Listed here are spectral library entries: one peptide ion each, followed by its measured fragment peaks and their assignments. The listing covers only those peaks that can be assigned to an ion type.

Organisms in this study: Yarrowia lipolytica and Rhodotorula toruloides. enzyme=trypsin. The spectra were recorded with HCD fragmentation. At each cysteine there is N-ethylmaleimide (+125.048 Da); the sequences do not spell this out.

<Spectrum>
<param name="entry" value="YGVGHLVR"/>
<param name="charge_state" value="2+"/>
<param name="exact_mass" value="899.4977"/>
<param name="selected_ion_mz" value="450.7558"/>
<mz_values>110.07 136.08 158.09 175.12 193.10 195.09 221.09 262.67 274.19 291.18 308.17 320.16 340.71 369.22 377.18 387.27 442.24 486.25 514.24 524.33 564.32 581.35 627.32 680.42 726.39 737.44</mz_values>
<intensity_values>36 627 31 230 93 54 347 204 102 357 34 56 386 644 26 261 148 48 47 260 28 999 57 275 38 654</intensity_values>
<ann>"imm. H" "imm. Y" "y1-NH3" "y1" "a2" "int GH" "b2" "y4 2+" "y2" "y5 2+" "int GHL" "b3" "y6 2+" "y7 2+" "b4" "y3" "p-NH3 2+" "a5" "b5" "y4" "y5-NH3" "y5" "b6" "y6" "b7" "y7"</ann>
</Spectrum>
Match probability: 99%

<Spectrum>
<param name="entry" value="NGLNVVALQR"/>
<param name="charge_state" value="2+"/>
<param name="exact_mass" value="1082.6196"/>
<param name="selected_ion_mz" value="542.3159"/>
<mz_values>144.08 172.07 175.12 228.13 257.16 267.14 268.13 285.15 303.18 382.17 384.22 399.20 416.26 470.27 481.24 487.30 498.27 533.31 533.80 580.31 586.37 685.43 782.45 799.48 912.56</mz_values>
<intensity_values>61 240 61 37 33 29 66 378 65 91 28 111 108 45 93 400 121 71 39 39 780 318 46 999 73</intensity_values>
<ann>"a2" "b2" "y1" "int LN" "a3" "b3-H2O" "b3-NH3" "b3" "y2" "b4-NH3" "int GLNV" "b4" "y3" "y4-NH3" "b5-NH3" "y4" "b5" "p-H2O 2+" "p-NH3 2+" "b6-NH3" "y5" "y6" "y7-NH3" "y7" "y8"</ann>
</Spectrum>
Match probability: 99%

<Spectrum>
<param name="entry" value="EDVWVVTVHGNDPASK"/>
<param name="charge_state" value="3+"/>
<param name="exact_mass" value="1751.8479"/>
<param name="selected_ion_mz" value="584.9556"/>
<mz_values>159.09 217.08 227.07 234.14 245.08 258.16 286.15 326.13 344.14 385.22 402.23 413.20 424.16 462.73 470.58 512.21 513.25 530.22 562.79 611.28 612.32 688.33 696.85 705.36 754.90 812.41 825.38 924.45 1025.50 1124.57</mz_values>
<intensity_values>449 64 163 108 364 183 214 44 130 48 706 231 108 97 86 329 311 50 881 61 999 280 53 751 161 54 339 94 179 113</intensity_values>
<ann>"imm. W" "a2" "b2-H2O" "y2" "b2" "int VW-CO" "int VW" "b3-H2O" "b3" "int VWV" "y4" "y8 2+" "int HGND" "y9 2+" "y13 3+" "b4-H2O" "y10 2+" "b4" "y11 2+" "b5-H2O" "y12 2+" "y7" "y13-NH3 2+" "y13 2+" "y14 2+" "y15 2+" "y8" "y9" "y10" "y11"</ann>
</Spectrum>
Match probability: 99%

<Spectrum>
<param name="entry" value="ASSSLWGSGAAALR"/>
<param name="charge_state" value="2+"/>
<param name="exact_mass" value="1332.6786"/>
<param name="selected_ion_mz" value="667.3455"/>
<mz_values>159.08 159.09 175.12 228.10 315.13 333.14 359.24 418.23 428.21 430.27 436.23 444.74 446.22 558.33 604.31 614.29 632.30 645.37 702.39 888.47 1001.55 1088.57 1175.62</mz_values>
<intensity_values>35 46 56 51 103 28 52 59 100 34 34 33 57 122 31 58 67 153 897 999 119 61 32</intensity_values>
<ann>"b2" "imm. W" "y1" "b3-H2O" "b4-H2O" "b4" "y3" "a5" "b5-H2O" "y4" "y9-NH3 2+" "y9 2+" "b5" "y6" "a6" "b6-H2O" "b6" "y7" "y8" "y9" "y10" "y11" "y12"</ann>
</Spectrum>
Match probability: 99%

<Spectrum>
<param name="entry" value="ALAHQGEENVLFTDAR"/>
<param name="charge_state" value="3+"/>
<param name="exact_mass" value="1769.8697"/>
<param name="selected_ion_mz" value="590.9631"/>
<mz_values>110.07 120.08 157.13 175.12 185.13 246.15 305.15 361.18 462.23 467.21 475.72 521.28 525.25 581.79 609.30 707.34 722.38 821.45 836.39 933.41 950.43 1032.47 1049.50 1162.58</mz_values>
<intensity_values>50 126 67 45 38 403 42 76 283 50 298 51 172 98 999 135 771 44 174 39 679 42 398 65</intensity_values>
<ann>"imm. H" "imm. F" "a2" "y1" "b2" "y2" "y5 2+" "y3" "y4" "b9-NH3 2+" "b9 2+" "b5" "b10 2+" "b11 2+" "y5" "b7" "y6" "y7" "b8" "b9-NH3" "b9" "b10-NH3" "b10" "b11"</ann>
</Spectrum>
Match probability: 99%

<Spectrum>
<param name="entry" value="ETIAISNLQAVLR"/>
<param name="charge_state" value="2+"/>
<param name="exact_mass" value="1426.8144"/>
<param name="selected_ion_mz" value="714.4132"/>
<mz_values>157.13 175.12 185.13 187.14 203.10 213.09 215.14 231.10 288.20 326.17 344.18 387.22 387.27 397.21 415.22 458.31 500.31 510.29 528.30 586.37 597.32 599.37 699.45 813.49 824.45 883.50 900.52 996.58 1013.61 1067.62 1084.64 1197.73</mz_values>
<intensity_values>33 55 34 37 23 105 28 79 76 230 114 20 35 206 220 85 25 62 40 132 24 31 86 180 22 41 999 23 430 22 434 63</intensity_values>
<ann>"int IA-CO" "y1" "int IA" "int TI-CO" "a2" "b2-H2O" "int TI" "b2" "y2" "b3-H2O" "b3" "a4" "y3" "b4-H2O" "b4" "y4" "a5" "b5-H2O" "b5" "y5" "b6-H2O" "y11 2+" "y6" "y7" "b8-H2O" "y8-NH3" "y8" "y9-NH3" "y9" "y10-NH3" "y10" "y11"</ann>
</Spectrum>
Match probability: 99%